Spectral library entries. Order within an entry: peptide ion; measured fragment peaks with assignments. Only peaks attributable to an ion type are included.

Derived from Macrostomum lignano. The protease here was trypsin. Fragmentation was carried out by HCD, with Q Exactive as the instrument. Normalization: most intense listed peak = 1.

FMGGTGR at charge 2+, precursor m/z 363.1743
104.053  0.07 [imm. M];
112.087  0.06 [imm. R-17];
120.081  0.83 [imm. F];
158.092  0.07 [y1-17];
175.119  0.27 [y1];
215.114  0.06 [y2-17];
251.121  0.34 [a2];
390.209  0.06 [y4];
430.204  0.06 [y5-17];
447.231  1.00 [y5];
578.272  0.27 [y6]
Estimated confidence: near certain, 98%

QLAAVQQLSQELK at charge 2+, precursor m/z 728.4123
101.071  0.27 [a1];
129.102  0.27 [y1-18];
130.086  0.21 [y1-17];
147.113  0.29 [y1];
214.155  1.00 [a2];
224.140  0.30 [b2-18];
225.124  0.18 [b2-17];
228.134  0.13 [int VQ];
242.150  0.58 [b2];
257.124  0.15 [int QQ];
260.197  0.27 [y2];
295.176  0.22 [b3-18];
296.161  0.84 [b3-17];
313.187  0.44 [b3];
345.140  0.15 [int SQE];
366.214  0.26 [b4-18];
367.197  0.56 [b4-17];
371.229  0.15 [y3-18];
384.224  0.18 [b4];
604.331  0.48 [y5];
717.414  0.32 [y6];
719.407  0.23 [p-18^2];
828.448  0.17 [y7-17];
845.473  0.24 [y7];
956.507  0.31 [y8-17];
973.531  0.29 [y8];
1072.600  0.25 [y9];
1143.637  0.19 [y10];
1214.675  0.28 [y11]
Estimated confidence: near certain, 99%

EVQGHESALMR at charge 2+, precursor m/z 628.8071
101.072  0.67 [imm. Q];
102.056  0.20 [a1];
110.072  0.67 [imm. H];
158.093  0.16 [y1-17];
175.119  0.81 [y1];
195.088  0.13 [int GH];
201.124  1.00 [a2];
211.108  0.23 [b2-18];
228.135  0.15 [int VQ];
229.118  0.16 [b2];
306.159  0.15 [y2];
339.166  0.15 [b3-18];
422.211  0.46 [y7^2];
450.722  0.22 [y8^2];
490.281  0.16 [y4];
505.746  0.41 [y9-18^2];
506.239  0.55 [y9-17^2];
514.751  0.20 [y9^2];
577.313  0.72 [y5];
619.802  0.47 [p-18^2];
706.357  0.80 [y6];
843.415  0.36 [y7];
900.437  0.84 [y8];
1011.468  0.16 [y9-17];
1028.494  0.31 [y9]
Estimated confidence: near certain, 99%

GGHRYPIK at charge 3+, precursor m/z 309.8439
110.072  0.83 [imm. H];
112.087  0.10 [imm. R-17];
129.102  1.00 [y1-18];
130.086  0.69 [y1-17];
136.076  0.33 [imm. Y];
147.113  0.55 [y1];
204.609  0.14 [b4^2];
252.109  0.09 [b3];
260.197  0.18 [y2];
271.830  0.11 [y6^3];
286.140  0.20 [b5^2];
290.836  0.09 [y7^3];
334.667  0.15 [b6^2];
408.211  0.23 [b4];
543.279  0.08 [a5];
571.274  0.20 [b5]
Estimated confidence: near certain, 99%